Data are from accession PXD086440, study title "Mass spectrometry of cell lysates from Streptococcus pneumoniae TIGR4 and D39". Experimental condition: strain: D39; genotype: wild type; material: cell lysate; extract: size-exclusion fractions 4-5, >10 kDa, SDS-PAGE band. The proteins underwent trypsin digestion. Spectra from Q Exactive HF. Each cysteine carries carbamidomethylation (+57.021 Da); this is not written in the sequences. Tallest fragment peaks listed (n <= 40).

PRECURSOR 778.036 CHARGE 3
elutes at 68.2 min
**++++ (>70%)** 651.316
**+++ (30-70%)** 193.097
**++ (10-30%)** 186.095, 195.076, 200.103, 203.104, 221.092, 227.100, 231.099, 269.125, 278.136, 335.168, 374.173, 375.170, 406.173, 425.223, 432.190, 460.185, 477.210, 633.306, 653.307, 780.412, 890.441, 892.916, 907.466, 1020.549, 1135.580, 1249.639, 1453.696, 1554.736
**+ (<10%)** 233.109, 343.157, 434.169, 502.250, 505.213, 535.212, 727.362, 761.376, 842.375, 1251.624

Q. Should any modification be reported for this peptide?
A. No, none to report.

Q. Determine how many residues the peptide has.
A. Residue count: 21.

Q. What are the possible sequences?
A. AAGYNATETGFNDLQKPEFMK
P(correct): 99%

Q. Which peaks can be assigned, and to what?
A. 193.10 GY-CO internal; 200.10 b3; 203.10 TE-CO internal; 221.09 GY internal; 227.10 PE internal; 231.10 TE internal; 269.13 y4-NH3++; 374.17 PEF internal; 406.17 AGYN internal; 425.22 y3; 434.17 GFND internal; 460.19 b5-NH3; 477.21 b5; 505.21 PEFM internal; 633.31 y5-H2O; 651.32 y5; 727.36 y12++; 890.44 y7-NH3; 892.92 y15++; 907.47 y7; 1020.55 y8; 1135.58 y9; 1249.64 y10; 1453.70 y12; 1554.74 y13

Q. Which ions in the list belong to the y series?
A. y3, y5, y7, y8, y9, y10, y12, y13 and y15.

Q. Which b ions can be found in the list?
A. b3 and b5.

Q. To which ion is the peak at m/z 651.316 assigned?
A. At m/z 651.316 the ion is y5, which denotes the last 5 residues (PEFMK), charge 1+.